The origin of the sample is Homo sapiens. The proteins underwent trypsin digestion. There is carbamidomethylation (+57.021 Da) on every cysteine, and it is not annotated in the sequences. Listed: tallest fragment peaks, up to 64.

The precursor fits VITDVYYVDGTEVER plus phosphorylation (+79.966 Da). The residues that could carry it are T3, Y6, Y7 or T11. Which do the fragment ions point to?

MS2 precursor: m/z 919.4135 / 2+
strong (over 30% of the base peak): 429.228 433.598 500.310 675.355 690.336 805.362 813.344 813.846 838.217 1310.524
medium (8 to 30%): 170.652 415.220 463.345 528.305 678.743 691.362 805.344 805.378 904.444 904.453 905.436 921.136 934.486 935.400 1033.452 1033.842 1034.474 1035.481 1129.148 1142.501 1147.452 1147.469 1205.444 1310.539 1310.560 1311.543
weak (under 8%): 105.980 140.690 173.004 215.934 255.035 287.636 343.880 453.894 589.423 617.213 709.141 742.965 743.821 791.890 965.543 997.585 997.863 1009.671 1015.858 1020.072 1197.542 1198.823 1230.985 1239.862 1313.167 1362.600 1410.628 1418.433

Result: site Y7, VITDVYY(+79.97)VDGTEVER. b_6 at 691.362 and y_9 at 1147.469: consistent with Y7, not with Y6. The assignment to Y7 agrees with b_4 at 429.228, b_6 at 691.362 and y_10 at 1310.524, while the assignment to T3 does not. The fragment evidence, y_6 at 690.336, y_7 at 805.362 and b_8 at 1033.452, agrees with Y7 but not with T11.

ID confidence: almost certain
Peak labels: y_6 = 690.336 | y_7 +D = 805.362 | y_8 +V = 904.444 | y_9 +Y(+79.97) = 1147.469 | y_10 +Y = 1310.524 | y_13++ +TDV = 813.344 | b_4 = 429.228 | b_5 +V = 528.305 | b_6 +Y = 691.362 | b_8 +Y(+79.97)V = 1033.452 | y_13++ isotope = 813.846